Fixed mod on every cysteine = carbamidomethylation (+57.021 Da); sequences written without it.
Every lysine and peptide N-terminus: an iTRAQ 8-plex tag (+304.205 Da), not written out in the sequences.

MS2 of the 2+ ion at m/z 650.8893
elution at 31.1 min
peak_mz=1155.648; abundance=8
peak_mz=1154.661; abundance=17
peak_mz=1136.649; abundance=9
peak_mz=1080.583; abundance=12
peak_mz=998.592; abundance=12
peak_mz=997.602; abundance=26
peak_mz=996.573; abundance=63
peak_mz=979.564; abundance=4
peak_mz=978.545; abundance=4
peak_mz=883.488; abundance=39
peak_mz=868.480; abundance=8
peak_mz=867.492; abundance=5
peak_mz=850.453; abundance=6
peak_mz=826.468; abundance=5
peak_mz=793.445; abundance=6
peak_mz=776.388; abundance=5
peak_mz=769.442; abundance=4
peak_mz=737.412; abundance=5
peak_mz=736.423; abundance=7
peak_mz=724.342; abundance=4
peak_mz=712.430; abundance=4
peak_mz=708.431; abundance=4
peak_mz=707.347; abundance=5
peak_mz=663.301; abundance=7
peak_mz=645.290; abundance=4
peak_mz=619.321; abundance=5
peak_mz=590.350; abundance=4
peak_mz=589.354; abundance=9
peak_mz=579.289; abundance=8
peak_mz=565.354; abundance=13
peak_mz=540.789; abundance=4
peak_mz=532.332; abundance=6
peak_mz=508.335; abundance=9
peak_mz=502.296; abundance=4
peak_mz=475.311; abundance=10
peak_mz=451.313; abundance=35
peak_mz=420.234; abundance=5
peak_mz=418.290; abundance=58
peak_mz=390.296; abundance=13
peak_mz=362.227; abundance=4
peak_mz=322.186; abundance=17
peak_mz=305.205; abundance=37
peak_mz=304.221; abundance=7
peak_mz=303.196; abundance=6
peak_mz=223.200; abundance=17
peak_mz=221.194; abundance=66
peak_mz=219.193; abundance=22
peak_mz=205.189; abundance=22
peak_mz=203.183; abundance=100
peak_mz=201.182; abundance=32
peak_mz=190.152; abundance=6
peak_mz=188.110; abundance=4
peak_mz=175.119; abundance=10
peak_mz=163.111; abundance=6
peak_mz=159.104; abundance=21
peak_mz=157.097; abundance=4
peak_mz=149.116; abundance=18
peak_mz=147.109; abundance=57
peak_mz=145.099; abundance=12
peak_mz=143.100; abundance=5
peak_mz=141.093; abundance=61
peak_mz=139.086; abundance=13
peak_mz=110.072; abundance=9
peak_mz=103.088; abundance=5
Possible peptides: {"IGGGFGGK": "90%"}
Molecular formula: C45[13C]14H97N15[15N]2O15 | Explained intensity: 23% | Order not fixed by the main ion series: none
Labelled peaks: y1 at 451.31; y2 at 508.34; y3 at 565.35; y4 at 712.43; y5 at 769.44; y6 at 826.47; y7 at 883.49; b1 at 418.29; b2 at 475.31; b3 at 532.33; b4 at 589.35; b5 at 736.42; b6 at 793.45; b7 at 850.45; a1 at 390.30; a5 at 708.43

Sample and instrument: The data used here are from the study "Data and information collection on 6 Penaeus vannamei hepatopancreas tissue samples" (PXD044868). Species: Penaeus vannamei. The protease used was trypsin. Acquisition instrument: Q Exactive HF.